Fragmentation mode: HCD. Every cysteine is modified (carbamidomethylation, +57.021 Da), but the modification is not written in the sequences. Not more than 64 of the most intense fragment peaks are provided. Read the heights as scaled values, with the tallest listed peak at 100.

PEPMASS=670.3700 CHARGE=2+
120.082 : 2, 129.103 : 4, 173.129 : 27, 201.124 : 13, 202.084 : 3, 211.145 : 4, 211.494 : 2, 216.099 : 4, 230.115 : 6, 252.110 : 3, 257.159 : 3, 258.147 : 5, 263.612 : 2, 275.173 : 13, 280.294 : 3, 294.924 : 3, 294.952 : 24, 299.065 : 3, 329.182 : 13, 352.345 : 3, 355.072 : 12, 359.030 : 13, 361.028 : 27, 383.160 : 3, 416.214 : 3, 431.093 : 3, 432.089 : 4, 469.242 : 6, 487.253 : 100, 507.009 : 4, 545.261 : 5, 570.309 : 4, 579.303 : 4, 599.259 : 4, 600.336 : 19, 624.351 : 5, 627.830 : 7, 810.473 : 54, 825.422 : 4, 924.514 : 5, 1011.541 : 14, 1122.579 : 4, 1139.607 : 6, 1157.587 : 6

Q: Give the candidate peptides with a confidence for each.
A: SLQSNPLLPDQK
Assignment confidence: 0.90
Lower-ranked matches: none

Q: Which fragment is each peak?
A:
y1-H2O: 129.103
a2: 173.129
b2: 201.124
internal SN: 202.084
internal PL: 211.145
internal QS: 216.099
y2-H2O: 257.159
y2-NH3: 258.147
y2: 275.173
b3: 329.182
b4: 416.214
y4-H2O: 469.242
y4: 487.253
y10++: 570.309
y5: 600.336
y7: 810.473
y8: 924.514
y9: 1011.541
y10-NH3: 1122.579
y10: 1139.607

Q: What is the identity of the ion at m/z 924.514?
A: That's y8 at m/z 924.514, in other words the last 8 residues (NPLLPDQK), charge 1+.

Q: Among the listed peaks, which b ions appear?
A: b2, b3 and b4.

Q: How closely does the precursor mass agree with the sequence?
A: Computed m/z 670.3644, giving +8.3 ppm error.

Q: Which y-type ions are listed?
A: y2, y4, y5, y7, y8, y9 and y10.